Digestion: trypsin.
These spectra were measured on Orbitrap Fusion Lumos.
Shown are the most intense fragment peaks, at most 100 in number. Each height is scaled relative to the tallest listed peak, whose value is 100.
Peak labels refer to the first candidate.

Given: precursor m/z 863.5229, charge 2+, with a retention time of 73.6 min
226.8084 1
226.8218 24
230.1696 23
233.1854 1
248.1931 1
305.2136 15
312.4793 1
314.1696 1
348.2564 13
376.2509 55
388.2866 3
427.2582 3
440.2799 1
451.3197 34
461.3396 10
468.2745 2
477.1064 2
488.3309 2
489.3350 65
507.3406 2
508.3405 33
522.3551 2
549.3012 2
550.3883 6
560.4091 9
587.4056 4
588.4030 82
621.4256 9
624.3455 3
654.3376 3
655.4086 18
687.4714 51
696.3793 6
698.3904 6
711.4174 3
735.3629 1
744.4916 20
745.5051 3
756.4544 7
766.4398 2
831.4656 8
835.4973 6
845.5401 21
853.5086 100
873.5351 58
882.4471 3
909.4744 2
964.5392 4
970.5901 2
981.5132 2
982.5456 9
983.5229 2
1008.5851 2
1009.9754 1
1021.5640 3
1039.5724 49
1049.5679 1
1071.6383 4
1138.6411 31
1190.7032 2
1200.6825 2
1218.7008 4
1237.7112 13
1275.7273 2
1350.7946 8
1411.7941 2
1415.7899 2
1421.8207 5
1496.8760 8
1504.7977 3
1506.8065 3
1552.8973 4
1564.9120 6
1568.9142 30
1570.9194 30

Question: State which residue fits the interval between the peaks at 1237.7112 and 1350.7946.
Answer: Spacing 113.0834 -> leucine or isoleucine (L/I), residue mass 113.0841.

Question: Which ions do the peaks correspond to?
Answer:
305.2136	whole tag
348.2564	a1
376.2509	b1
427.2582	y5++
451.3197	y1
461.3396	a2
489.3350	b2
508.3405	y2
560.4091	a3
588.4030	b3
655.4086	y3
687.4714	b4
744.4916	b5
756.4544	y4
835.4973	y5-H2O
845.5401	a6
853.5086	y5
873.5351	b6
964.5392	y6-H2O
970.5901	b7
982.5456	y6
1021.5640	y7-H2O
1039.5724	y7
1071.6383	b8
1138.6411	y8
1190.7032	a9
1200.6825	b9-H2O
1218.7008	b9
1237.7112	y9
1275.7273	b10
1350.7946	y10

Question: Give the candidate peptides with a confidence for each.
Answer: [+304.2071]-ALVVGEPTFGK[+304.2071]
Estimated confidence: 0.99
Close rivals: none in contention

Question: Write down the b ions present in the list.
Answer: b1, b2, b3, b4, b5, b6, b7, b8, b9 and b10.

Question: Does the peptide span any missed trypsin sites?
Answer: None present.

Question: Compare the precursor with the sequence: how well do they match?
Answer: With a calculated m/z of 863.5234, the error comes to -0.6 ppm.